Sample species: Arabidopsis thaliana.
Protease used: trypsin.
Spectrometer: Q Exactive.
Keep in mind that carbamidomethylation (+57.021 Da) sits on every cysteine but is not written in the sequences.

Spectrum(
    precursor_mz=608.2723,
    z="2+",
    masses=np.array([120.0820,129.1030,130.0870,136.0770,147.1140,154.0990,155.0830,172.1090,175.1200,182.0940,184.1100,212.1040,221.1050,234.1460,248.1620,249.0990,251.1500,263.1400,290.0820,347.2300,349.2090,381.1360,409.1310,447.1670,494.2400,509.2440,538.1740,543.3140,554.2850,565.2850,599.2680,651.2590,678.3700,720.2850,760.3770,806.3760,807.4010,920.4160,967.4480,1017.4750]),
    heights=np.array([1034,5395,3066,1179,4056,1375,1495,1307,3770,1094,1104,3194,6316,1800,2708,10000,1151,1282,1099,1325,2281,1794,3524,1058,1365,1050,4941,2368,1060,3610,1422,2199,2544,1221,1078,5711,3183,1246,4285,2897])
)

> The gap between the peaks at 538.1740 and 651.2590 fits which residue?
Between the peaks lies a gap of 113.0850, matching leucine or isoleucine (L/I), for which the residue mass is 113.0841.

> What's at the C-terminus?
K (lysine).

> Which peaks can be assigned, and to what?
147.1140 y1+, 248.1620 y2+, 349.2090 y3+, 565.2850 y5+, 678.3700 y6+, 967.4480 y8+, 249.0990 b2+, 409.1310 b3+, 538.1740 b4+, 651.2590 b5+, 129.1030 y1-H2O+, 130.0870 y1-NH3+, 720.2850 b6-H2O+, 221.1050 a2+, 381.1360 a3+, 599.2680 precursor-H2O++, 290.0820 int. CE

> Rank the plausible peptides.
(pyro)-QHCELSETTK, secure

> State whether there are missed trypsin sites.
Missed sites: 0.

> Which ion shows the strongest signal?
The peak at m/z 249.0990 comes from b2+, that is, the first 2 residues (QH), charge 1+.